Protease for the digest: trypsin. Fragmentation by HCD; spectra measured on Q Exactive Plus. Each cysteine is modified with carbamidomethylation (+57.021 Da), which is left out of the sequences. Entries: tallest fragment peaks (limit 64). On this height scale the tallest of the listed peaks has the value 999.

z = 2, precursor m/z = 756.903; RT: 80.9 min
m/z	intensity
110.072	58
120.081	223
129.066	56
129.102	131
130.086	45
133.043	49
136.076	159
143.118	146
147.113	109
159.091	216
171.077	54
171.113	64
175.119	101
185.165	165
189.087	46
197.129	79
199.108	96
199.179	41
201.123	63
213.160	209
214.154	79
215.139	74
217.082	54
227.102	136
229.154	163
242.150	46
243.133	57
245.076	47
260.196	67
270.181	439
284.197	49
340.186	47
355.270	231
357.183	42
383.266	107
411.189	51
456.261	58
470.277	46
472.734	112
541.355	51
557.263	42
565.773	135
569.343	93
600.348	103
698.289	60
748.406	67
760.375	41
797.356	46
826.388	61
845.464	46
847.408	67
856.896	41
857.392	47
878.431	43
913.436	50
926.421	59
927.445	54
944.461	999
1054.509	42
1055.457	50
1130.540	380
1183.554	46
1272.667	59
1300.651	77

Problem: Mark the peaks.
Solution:
133.043 → imm. C(cam)
143.118 → int(LG-CO)
159.091 → imm. W
171.113 → int(LG)
175.119 → y(1)
185.165 → a(2)
201.123 → int(SL)
213.160 → b(2)
214.154 → int(LQ-CO)
242.150 → int(LQ)
270.181 → b(3)
284.197 → int(LGI)
355.270 → a(4)
383.266 → b(4)
470.277 → int(LGIW)
472.734 → y(8)++
557.263 → y(9)-NH3++
565.773 → y(9)++
569.343 → b(5)
600.348 → y(5)
760.375 → y(6)
847.408 → y(7)
944.461 → y(8)
1130.540 → y(9)
1300.651 → y(11)

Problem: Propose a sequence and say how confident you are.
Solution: VLGIWPSCPSLQR
Probability: 0.99

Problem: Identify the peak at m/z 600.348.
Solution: m/z 600.348, ion y(5), the last 5 residues (PSLQR), charge 1+.

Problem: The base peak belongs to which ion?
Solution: The peak at m/z 944.461 comes from y(8), that is, the last 8 residues (PSCPSLQR), charge 1+.

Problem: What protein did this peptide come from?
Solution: Long chain fatty acid CoA ligase (GL50803_00113892, A8B690, Giardia intestinalis), residues 163 to 175.